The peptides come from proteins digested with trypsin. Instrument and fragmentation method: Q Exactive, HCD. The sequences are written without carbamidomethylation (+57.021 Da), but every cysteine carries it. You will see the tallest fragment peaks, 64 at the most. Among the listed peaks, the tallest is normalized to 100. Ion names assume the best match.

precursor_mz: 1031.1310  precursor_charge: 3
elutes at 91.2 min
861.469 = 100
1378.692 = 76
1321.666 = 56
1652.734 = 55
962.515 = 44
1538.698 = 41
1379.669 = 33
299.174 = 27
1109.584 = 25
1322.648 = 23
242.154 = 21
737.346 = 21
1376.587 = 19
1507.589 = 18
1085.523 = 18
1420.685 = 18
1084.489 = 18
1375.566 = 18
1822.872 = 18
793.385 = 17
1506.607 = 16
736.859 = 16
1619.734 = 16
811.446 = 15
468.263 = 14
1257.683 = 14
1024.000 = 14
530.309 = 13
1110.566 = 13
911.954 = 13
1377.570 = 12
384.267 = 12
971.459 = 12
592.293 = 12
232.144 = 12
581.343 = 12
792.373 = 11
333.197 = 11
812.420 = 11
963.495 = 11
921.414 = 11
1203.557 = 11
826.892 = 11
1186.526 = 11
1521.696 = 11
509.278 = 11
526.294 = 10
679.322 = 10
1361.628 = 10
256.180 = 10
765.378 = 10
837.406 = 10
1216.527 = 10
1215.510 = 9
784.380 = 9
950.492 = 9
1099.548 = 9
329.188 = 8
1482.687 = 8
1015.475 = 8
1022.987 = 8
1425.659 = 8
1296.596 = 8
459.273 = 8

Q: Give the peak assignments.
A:
333.197 → y(2) +WK
592.293 → y(4) +MQ
792.373 → y(6) +AE
921.414 → y(7) +E
1084.489 → y(8) +Y
1215.510 → y(9) +M
1375.566 → y(10) +C
1506.607 → y(11) +M
256.180 → b(2) +RV
468.263 → b(4) +PD
581.343 → b(5) +I
811.446 → b(7) +TE
971.459 → b(8) +C
1099.548 → b(9) +K
679.322 → b(11) 2+ +EE
793.385 → b(13) 2+ +DI
784.380 → b(13)-H2O 2+

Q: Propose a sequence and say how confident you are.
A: RVPDITECKEEDIMCMYEAEMQWK (confident)

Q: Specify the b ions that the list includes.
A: b2, b4, b5, b7, b8, b9, b11 and b13.

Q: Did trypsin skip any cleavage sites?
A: 2, after R1 and K9.